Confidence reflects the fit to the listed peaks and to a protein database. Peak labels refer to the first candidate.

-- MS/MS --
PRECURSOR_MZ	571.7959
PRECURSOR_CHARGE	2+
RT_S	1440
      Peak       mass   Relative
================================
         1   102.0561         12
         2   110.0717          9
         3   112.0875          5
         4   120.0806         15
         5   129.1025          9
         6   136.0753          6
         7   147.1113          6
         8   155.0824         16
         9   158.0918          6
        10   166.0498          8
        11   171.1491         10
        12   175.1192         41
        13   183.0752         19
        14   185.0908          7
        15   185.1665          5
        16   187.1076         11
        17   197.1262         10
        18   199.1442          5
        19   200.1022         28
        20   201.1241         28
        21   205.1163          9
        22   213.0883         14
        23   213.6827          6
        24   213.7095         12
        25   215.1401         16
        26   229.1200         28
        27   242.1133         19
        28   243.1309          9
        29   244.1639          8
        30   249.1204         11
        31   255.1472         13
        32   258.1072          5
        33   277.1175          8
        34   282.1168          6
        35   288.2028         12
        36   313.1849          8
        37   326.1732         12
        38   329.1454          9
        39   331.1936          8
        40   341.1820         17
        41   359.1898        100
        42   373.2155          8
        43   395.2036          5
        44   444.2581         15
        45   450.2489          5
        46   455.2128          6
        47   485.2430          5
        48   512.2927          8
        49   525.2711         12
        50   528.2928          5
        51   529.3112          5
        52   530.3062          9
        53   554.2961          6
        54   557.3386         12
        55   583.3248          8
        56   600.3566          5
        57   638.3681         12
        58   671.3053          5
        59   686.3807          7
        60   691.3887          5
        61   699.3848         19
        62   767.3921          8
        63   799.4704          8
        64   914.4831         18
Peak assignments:
- 147.1113: y1 +K
- 244.1639: y2 +P
- 331.1936: y3 +S
- 525.2711: y5 +GH
- 638.3681: y6 +I
- 767.3921: y7 +E
- 914.4831: y8 +F
- 229.1200: b2 +VE
- 129.1025: y1-H2O
- 313.1849: y3-H2O
- 450.2489: y4-H2O
- 201.1241: a2
- 282.1168: int. GHS
- 395.2036: int. IGHS
- 110.0717: imm H
- 120.0806: imm F
Interpretation: VEFEIGHSPK [0.99]
Mods: none
Molecular formula: C52H79N13O16
Precursor error: +0.4 ppm
Protein match: Probable cold shock protein A (cspA, P9WP75)
Protein's organism: Mycobacterium tuberculosis
Measured neutral mass: 1141.577 Da
Order not fixed by the main ion series: V1-E2, G6-H7

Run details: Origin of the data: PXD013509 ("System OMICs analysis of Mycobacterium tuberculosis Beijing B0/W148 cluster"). Species: Mycobacterium tuberculosis. Sample conditions: material: cells; medium: Middlebrook 7H9 with OADC; extract: whole-cell lysate, in-gel trypsin digest. For digestion, trypsin was used. Analysis was carried out on Q Exactive.